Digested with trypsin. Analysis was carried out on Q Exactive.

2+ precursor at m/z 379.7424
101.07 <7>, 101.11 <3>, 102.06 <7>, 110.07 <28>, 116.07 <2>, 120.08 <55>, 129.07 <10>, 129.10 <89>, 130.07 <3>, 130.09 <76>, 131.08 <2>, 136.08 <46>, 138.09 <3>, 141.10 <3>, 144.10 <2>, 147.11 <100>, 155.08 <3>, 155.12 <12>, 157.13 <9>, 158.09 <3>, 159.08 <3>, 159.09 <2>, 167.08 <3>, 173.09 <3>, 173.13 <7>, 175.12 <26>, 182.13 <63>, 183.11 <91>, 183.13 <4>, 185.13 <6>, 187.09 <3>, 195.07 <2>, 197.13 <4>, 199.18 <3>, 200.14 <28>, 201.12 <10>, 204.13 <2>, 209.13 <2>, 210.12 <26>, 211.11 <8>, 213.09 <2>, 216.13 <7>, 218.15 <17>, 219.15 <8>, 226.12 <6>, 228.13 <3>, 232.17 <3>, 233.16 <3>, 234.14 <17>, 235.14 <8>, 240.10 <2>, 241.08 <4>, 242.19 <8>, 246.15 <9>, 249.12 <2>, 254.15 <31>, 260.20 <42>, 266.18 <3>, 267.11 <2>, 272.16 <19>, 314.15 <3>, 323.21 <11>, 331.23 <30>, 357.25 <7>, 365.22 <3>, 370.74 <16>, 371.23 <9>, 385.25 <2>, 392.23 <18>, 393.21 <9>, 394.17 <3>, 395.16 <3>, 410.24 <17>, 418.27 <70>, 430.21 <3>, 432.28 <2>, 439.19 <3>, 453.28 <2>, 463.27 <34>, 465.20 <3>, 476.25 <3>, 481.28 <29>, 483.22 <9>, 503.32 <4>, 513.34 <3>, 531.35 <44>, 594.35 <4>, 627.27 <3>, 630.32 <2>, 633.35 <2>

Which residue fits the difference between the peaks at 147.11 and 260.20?
They sit 113.09 apart, and that matches leucine or isoleucine (L/I) (residue mass 113.08).

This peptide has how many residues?
Residues: 7.

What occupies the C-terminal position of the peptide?
Lysine, written K.

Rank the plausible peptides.
QVLSALK
Posterior probability: 95%

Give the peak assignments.
101.07 [a1], 101.11 [immonium K], 129.10 [y1-H2O], 130.09 [y1-NH3], 131.08 [internal SA-CO], 147.11 [y1], 157.13 [internal AL-CO], 159.08 [internal SA], 185.13 [internal AL], 200.14 [a2], 201.12 [y4-NH3++], 210.12 [b2-H2O], 211.11 [b2-NH3], 228.13 [b2], 242.19 [y2-H2O], 254.15 [internal LSA-H2O], 260.20 [y2], 266.18 [y5++], 272.16 [internal LSA], 323.21 [b3-H2O], 331.23 [y3], 370.74 [precursor-H2O++], 385.25 [internal LSAL], 410.24 [b4-H2O], 418.27 [y4], 481.28 [b5-H2O], 513.34 [y5-H2O], 531.35 [y5]

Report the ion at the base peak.
Assignment for m/z 147.11: y1, i.e. the last residue (K), charge 1+.

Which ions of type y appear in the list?
y1, y2, y3, y4 and y5.

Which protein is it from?
NADH-ubiquinone oxidoreductase 24 kDa subunit, mitochondrial (nuo-24, P40915), residues 213 to 219.

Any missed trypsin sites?
Count: 0.